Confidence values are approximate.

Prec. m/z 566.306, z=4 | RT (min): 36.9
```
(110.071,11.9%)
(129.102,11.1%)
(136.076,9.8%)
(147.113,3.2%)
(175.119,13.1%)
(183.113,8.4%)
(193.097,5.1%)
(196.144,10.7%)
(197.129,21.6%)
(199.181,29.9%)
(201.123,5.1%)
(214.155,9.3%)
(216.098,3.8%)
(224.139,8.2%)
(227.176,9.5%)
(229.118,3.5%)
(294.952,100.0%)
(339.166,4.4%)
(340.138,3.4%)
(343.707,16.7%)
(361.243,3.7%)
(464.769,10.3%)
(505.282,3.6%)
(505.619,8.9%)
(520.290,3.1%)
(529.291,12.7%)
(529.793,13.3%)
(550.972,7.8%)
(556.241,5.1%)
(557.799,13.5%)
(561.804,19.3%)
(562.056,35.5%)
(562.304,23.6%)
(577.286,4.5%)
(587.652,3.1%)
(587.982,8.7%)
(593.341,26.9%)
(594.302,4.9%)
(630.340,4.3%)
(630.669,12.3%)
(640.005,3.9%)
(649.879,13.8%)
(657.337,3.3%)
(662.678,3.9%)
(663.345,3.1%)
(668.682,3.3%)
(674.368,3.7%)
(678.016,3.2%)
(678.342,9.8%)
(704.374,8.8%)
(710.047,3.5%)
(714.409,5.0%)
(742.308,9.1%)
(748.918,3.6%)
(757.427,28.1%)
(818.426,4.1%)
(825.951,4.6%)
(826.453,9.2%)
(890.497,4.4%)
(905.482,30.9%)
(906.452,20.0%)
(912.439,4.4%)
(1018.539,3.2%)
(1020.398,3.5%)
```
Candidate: QLNQQHSQIKEIENQLRR
P(correct): 99%
Elemental formula: C94H160N34O31; Calculated mass: 2261.1989 Da; Bonds covered: 9 of 17
Fragment ions: 562.056 (prec-NH3^4), 757.427 (y12^2), 593.341 (y9^2), 562.304 (prec-NH3^4 isotope), 561.804 (prec-H2O^4), 343.707 (y5^2), 649.879 (y10^2), 529.793 (y8^2 isotope), 175.119 (y1), 529.291 (y8^2), 110.071 (immonium H), 464.769 (y7^2), 214.155 (a2), 224.139 (b2-H2O), 550.972 (y13^3), 594.302 (b5-H2O), 825.951 (y13^2), 339.166 (b3-NH3), 674.368 (y16^3), 505.282 (y12^3), 748.918 (y12-NH3^2), 520.290 (y8-H2O^2)

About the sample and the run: Organism: Homo sapiens. The proteins had been digested by trypsin. The fragments were produced by HCD.